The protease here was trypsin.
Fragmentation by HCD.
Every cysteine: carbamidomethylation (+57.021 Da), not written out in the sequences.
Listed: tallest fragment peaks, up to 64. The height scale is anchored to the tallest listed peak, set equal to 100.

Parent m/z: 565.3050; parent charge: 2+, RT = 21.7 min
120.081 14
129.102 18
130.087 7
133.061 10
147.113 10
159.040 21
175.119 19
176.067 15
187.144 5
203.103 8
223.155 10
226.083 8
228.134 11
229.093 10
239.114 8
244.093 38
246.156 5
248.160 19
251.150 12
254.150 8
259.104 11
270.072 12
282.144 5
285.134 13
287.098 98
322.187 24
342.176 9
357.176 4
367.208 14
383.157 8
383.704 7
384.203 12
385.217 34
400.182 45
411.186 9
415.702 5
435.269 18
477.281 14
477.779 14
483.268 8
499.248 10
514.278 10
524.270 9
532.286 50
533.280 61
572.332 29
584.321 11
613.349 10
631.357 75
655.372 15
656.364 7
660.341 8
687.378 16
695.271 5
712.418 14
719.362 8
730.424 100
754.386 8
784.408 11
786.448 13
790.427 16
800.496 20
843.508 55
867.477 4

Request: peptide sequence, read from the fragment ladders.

With a charge of 2+, the precursor at m/z 565.3050 amounts to 1128.595 Da as a neutral molecule.

y fragments, read from the C-terminus, starting with one water and one proton (19.018):
y1 147.113: +128.095 = K
y2 248.160: +101.047 = T
y3 385.217: +137.057 = H
y4 532.286: +147.069 = F
y5 631.357: +99.071 = V
y6 730.424: +99.067 = V
y7 843.508: +113.084 = L/I
Remaining mass between the last y ion and MH+: 286.09 = a gap, left open

b ladder from the N-terminus, baseline proton = 1.007:
b1 159.040: +158.033 = D with the terminal +43.01
b2 287.098: +128.058 = Q
b3 400.182: +113.084 = L/I
b4 499.248: +99.066 = V

The matched peptide is (carb)-DQLVVFHTK, calculated mass 1128.593 Da. The mass differences alone cannot distinguish L from I.

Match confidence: confident, 99%
Peak annotations:
730.424	y6
287.098	b2
631.357	y5
843.508	y7
532.286	y4
400.182	b3
385.217	y3
159.040	b1
248.160	y2
129.102	y1-H2O
477.779	y8-H2O 2+ iso1
712.418	y6-H2O
477.281	y8-H2O 2+
367.208	y3-H2O
120.081	immonium F
285.134	int(FH)
270.072	b2-NH3
384.203	int(VFH)
259.104	a2
613.349	y5-H2O
499.248	b4
514.278	y4-H2O
147.113	y1
483.268	int(VVFH)
239.114	int(HT)
383.157	b3-NH3
130.087	y1-NH3